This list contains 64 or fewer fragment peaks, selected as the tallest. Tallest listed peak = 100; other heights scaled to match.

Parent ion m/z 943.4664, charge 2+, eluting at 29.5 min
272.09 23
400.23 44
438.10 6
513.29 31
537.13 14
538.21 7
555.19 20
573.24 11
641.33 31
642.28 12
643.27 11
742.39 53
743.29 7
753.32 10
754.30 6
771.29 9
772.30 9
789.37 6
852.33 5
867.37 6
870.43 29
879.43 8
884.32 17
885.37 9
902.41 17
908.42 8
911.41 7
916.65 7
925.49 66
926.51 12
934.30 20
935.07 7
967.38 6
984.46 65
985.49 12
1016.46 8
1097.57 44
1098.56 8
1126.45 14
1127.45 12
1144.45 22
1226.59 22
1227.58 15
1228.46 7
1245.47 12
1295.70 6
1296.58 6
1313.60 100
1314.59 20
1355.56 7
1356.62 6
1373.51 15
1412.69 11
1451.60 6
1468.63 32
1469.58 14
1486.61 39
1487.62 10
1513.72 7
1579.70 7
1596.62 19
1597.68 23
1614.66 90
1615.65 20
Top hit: ENETVSELNQTQLQPR
Probability correct: 0.99
Other possibilities: none in contention
Calculated mass: 1884.9177 Da | Error: +0.3 ppm | Bonds covered: 13 of 15 | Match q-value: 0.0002
Ions assigned: 1313.60 = y11 | 1614.66 = b14 | 984.46 = y8 | 742.39 = y6 | 400.23 = y3 | 1097.57 = y9 | 1486.61 = b13 | 1468.63 = b13-H2O | 641.33 = y5 | 513.29 = y4 | 870.43 = y7 | 1597.68 = b14-NH3 | 272.09 = y2 | 1226.59 = y10 | 1144.45 = b10 | 1615.65 = b14 M+1 | 555.19 = b5-H2O | 934.30 = prec-H2O^2 | 1314.59 = y11 M+1 | 1596.62 = b14-H2O | 902.41 = b8 | 884.32 = b8-H2O | 1227.58 = y10 M+1 | 1373.51 = b12 | 1126.45 = b10-H2O | 1245.47 = b11 | 985.49 = y8 M+1 | 1412.69 = y12 | 573.24 = b5 | 1487.62 = b13 M+1 | 771.29 = b7-H2O | 1098.56 = y9 M+1 | 1016.46 = b9 | 879.43 = y15^2 | 1355.56 = b12-H2O | 743.29 = y6 M+1 | 1513.72 = y13 | 1296.58 = y11-NH3 | 789.37 = b7 | 967.38 = y8-NH3 | 1295.70 = y11-H2O | 852.33 = y7-H2O

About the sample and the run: The sample: run type: standard; material: synthetic tryptic peptide pool. MS2 spectra: CID, acquired on Orbitrap Fusion ETD. The fragment scans are low resolution (about ±0.5 m/z). The peptides are synthetic standards.